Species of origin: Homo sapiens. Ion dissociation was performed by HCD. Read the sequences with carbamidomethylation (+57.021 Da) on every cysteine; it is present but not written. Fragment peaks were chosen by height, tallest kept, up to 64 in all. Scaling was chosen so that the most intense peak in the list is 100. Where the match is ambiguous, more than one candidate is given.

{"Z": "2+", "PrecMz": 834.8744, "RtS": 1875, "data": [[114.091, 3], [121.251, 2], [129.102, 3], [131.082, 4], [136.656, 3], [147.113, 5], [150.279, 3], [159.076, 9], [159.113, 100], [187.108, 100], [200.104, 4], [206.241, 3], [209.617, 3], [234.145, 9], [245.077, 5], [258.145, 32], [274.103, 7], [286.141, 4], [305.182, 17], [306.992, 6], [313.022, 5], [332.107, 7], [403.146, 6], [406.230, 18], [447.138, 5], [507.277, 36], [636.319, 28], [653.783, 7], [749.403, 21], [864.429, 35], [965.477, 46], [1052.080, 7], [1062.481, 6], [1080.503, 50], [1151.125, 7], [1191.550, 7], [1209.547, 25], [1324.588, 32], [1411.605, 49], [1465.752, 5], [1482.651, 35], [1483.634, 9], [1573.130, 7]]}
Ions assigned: 129.102 -> y1-H2O | 131.082 -> int AS-CO | 147.113 -> y1 | 159.076 -> int AS | 159.113 -> a2 | 187.108 -> b2 | 234.145 -> y2 | 245.077 -> int DE | 258.145 -> b3 | 274.103 -> int ASD | 305.182 -> y3 | 332.107 -> int SDE | 403.146 -> int ASDE | 406.230 -> y4 | 447.138 -> int SDED | 507.277 -> y5 | 636.319 -> y6 | 653.783 -> y12-H2O²⁺ | 749.403 -> y7 | 864.429 -> y8 | 965.477 -> y9 | 1080.503 -> y10 | 1209.547 -> y11 | 1411.605 -> y13 | 1482.651 -> y14
Possible sequences:
1. SVASDEDTDLETTASK [99%]
Formula: C66H109N17O33 | Mass error: -1.9 ppm | Cleavages seen: 13 of 15 | Precursor neutral mass: 1667.734 Da